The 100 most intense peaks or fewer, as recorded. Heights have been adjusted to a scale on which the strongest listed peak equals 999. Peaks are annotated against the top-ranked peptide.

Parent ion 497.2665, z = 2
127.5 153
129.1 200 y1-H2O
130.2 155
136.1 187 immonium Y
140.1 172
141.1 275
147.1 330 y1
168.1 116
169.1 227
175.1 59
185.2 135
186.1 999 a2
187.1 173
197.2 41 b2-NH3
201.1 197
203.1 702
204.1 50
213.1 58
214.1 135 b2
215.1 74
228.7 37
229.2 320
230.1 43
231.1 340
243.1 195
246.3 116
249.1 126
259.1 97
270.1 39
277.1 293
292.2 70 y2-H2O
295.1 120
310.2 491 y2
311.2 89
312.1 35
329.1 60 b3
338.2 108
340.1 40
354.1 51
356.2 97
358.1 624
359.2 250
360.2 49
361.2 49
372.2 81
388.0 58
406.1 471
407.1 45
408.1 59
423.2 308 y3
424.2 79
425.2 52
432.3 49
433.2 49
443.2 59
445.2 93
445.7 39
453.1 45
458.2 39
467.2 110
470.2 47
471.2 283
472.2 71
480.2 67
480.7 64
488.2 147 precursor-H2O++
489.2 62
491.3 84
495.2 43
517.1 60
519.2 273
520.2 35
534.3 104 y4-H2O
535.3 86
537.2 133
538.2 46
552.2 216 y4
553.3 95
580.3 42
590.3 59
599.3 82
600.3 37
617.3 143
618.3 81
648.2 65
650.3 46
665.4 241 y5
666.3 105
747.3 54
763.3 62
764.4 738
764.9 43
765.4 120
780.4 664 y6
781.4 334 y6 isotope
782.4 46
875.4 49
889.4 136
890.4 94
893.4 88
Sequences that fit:
* NVDLELYK (confidence 0.99)
Chemical formula: C45H72N10O15
Intensity explained: 30%
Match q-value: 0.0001
Source protein: Peptidase-like (Tery_1892, Q114C6)
Species: Trichodesmium erythraeum

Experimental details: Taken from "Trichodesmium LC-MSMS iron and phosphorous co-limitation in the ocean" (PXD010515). Taxonomy: Trichodesmium erythraeum IMS101. The sample: strain: IMS101. The proteins were cleaved with trypsin. MS used: Orbitrap Fusion. MS2 resolution: low (0.5 m/z tolerance).